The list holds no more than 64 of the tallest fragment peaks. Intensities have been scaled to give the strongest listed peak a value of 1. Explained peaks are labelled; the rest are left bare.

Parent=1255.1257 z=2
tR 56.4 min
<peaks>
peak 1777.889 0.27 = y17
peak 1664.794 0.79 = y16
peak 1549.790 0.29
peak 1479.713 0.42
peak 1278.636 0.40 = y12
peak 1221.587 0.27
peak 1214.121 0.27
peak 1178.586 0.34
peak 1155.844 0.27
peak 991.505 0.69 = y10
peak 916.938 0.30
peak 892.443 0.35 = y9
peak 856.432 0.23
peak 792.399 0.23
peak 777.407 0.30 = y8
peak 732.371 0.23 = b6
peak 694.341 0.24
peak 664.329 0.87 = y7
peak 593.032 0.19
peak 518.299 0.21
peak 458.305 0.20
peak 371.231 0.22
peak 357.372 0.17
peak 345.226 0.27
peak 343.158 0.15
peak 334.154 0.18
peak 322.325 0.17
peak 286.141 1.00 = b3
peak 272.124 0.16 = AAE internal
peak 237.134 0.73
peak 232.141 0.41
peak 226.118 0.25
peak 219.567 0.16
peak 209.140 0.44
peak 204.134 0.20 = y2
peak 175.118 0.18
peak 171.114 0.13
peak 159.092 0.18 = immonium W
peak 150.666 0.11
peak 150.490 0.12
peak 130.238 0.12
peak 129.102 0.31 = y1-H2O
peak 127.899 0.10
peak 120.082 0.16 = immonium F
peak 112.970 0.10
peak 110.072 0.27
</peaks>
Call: DLGIFWLN[Deamidated]AAETWVDISSNTAGK
Estimated probability: 0.60
Next best: DLGIFWLNAAETWVDISSNTAGK at M+1 - 0.30
Deamidation and a 13C precursor both add about 1 Da.
From protein: Neutral alpha-glucosidase AB (GANAB, Q14697); Species: Homo sapiens

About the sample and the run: organism=Homo sapiens. Proteolytic enzyme: trypsin. Frag. method: HCD.